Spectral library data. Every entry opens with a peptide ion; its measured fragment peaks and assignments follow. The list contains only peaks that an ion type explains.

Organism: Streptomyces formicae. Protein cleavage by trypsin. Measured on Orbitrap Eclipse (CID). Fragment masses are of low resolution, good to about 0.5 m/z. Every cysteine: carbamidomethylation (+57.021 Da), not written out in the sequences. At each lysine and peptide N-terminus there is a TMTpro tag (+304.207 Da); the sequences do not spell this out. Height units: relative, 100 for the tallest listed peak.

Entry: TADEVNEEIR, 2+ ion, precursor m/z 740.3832
288.2 ... 33 [y(2)] / 406.2 ... 16 [b(1)] / 592.3 ... 89 [b(3)] /
721.4 ... 32 [b(4)] / 731.4 ... 86 [p-H2O++] / 759.4 ... 22 [y(6)] /
820.4 ... 12 [b(5)] / 888.4 ... 92 [y(7)] / 1003.5 ... 14 [y(8)] /
1063.5 ... 26 [b(7)] / 1074.5 ... 34 [y(9)] / 1192.6 ... 100 [b(8)] /
1305.6 ... 28 [b(9)]
ID confidence: very high, 99%

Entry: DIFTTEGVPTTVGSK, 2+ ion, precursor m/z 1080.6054
420.2 ... 6 [b(1)] / 451.3 ... 3 [y(1)] / 533.3 ... 4 [b(2)] /
595.4 ... 14 [y(3)] / 680.3 ... 6 [b(3)] / 694.5 ... 4 [y(4)] /
763.3 ... 3 [b(4)-H2O] / 781.4 ... 5 [b(4)] / 795.4 ... 4 [y(5)] /
882.5 ... 5 [b(5)] / 975.6 ... 4 [y(7)-H2O] / 993.6 ... 100 [y(7)] /
1011.5 ... 17 [b(6)] / 1068.6 ... 13 [b(7)] / 1092.6 ... 2 [y(8)] /
1139.6 ... 9 [a(8)] / 1149.7 ... 22 [y(9)] / 1167.6 ... 85 [b(8)] /
1278.7 ... 6 [y(10)] / 1365.8 ... 3 [b(10)] / 1379.7 ... 7 [y(11)] /
1480.8 ... 10 [y(12)] / 1547.8 ... 5 [b(12)-H2O] / 1565.7 ... 7 [b(12)] /
1627.8 ... 5 [y(13)] / 1709.8 ... 2 [b(14)] / 1740.9 ... 7 [y(14)]
ID confidence: very high, 99%